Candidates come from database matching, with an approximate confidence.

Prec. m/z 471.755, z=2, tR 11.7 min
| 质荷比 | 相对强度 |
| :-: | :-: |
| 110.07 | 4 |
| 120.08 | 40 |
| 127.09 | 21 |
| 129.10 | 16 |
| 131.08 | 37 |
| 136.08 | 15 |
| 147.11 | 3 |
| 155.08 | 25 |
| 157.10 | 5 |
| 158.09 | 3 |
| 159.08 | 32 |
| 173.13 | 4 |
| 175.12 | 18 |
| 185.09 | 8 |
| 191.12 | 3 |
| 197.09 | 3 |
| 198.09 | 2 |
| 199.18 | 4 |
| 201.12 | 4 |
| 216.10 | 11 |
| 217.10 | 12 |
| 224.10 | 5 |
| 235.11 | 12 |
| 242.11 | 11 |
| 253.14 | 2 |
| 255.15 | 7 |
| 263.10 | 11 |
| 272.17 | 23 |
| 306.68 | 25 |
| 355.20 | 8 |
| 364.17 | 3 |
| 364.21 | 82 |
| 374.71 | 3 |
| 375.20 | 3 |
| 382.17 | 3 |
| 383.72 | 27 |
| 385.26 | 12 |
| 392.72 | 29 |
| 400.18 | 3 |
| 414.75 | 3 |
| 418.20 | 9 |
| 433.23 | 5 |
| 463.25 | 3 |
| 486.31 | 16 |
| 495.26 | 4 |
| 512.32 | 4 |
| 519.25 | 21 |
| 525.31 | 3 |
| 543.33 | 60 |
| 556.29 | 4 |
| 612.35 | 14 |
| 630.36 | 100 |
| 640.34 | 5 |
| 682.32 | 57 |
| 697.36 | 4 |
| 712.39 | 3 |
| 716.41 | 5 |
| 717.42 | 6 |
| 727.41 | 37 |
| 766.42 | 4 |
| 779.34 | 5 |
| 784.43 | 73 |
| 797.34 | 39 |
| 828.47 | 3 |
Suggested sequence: SAGPSGTLPR
Estimated confidence: 99%
Could also be: none
Molecular formula: C39H67N13O14; Bond coverage: 8 of 9; Source protein: RelA-associated inhibitor (PPP1R13L, Q8WUF5); Taxon: Homo sapiens; Measured neutral mass: 941.495 Da; Order not shown by the fragments: S1-A2
Peak assignments: 127.09 -> int GP-CO | 131.08 -> a2 | 155.08 -> int GP | 157.10 -> int PS-CO | 158.09 -> y1-NH3 | 159.08 -> b2 | 175.12 -> y1 | 185.09 -> int PS | 198.09 -> b3-H2O | 216.10 -> b3 | 224.10 -> int GPS-H2O | 242.11 -> int GPS | 255.15 -> y2-NH3 | 272.17 -> y2 | 306.68 -> y6-H2O++ | 355.20 -> y7-H2O++ | 364.21 -> y7++ | 382.17 -> b5-H2O | 383.72 -> y8-H2O++ | 385.26 -> y3 | 392.72 -> y8++ | 400.18 -> b5 | 486.31 -> y4 | 525.31 -> y5-H2O | 543.33 -> y5 | 612.35 -> y6-H2O | 630.36 -> y6 | 727.41 -> y7 | 766.42 -> y8-H2O | 784.43 -> y8

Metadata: organism=Homo sapiens. Peptide fragmentation: HCD.